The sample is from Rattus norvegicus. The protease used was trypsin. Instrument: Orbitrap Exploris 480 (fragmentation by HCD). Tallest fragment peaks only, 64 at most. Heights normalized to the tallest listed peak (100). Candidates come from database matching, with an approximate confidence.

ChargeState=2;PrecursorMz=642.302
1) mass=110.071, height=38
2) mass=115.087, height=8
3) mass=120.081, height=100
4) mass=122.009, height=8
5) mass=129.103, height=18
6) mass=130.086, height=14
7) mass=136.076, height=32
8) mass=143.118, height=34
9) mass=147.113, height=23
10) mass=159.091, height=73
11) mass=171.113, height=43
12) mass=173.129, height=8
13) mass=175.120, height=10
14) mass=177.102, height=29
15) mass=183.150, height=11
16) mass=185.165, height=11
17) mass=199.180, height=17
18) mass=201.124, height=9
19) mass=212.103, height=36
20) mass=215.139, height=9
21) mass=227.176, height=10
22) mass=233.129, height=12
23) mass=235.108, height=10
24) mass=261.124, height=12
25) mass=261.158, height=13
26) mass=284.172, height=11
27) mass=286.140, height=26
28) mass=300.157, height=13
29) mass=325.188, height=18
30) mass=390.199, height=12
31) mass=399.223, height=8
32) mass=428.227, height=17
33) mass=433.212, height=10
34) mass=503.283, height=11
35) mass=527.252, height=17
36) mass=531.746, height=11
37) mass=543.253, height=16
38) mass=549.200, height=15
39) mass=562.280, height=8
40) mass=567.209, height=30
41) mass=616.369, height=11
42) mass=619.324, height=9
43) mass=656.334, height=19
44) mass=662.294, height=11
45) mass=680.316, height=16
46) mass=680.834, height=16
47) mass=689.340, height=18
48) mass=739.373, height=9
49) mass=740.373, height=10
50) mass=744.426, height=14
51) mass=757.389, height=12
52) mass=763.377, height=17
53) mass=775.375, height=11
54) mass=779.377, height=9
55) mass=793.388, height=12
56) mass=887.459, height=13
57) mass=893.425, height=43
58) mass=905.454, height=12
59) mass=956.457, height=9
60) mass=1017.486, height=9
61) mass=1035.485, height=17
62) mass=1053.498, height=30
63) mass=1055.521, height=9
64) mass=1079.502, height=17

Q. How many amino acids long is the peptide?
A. A total of 11 residues.

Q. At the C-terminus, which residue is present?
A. K, that is, lysine.

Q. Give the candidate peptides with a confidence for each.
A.
  GFWC[+45.9877]QLLEGGK | 0.99

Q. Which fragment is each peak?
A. imm(F) 120.081; imm(W) 159.091; y8 893.425; a2 177.102; y1 147.113; y1-H2O 129.103; y9 1079.502; y1-NH3 130.086; y7 744.426; y3 261.158; internal LEG 300.157; y4 390.199; y9-NH3²⁺ 531.746; y6 616.369; y5 503.283

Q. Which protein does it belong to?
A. Bifunctional heparan sulfate N-deacetylase/N-sulfotransferase 1 (Ndst1, Q02353), residues 815 to 825 (other genes whose proteins hold it: 2).

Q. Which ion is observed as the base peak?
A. The ion imm(F) accounts for m/z 120.081: the immonium ion of phenylalanine.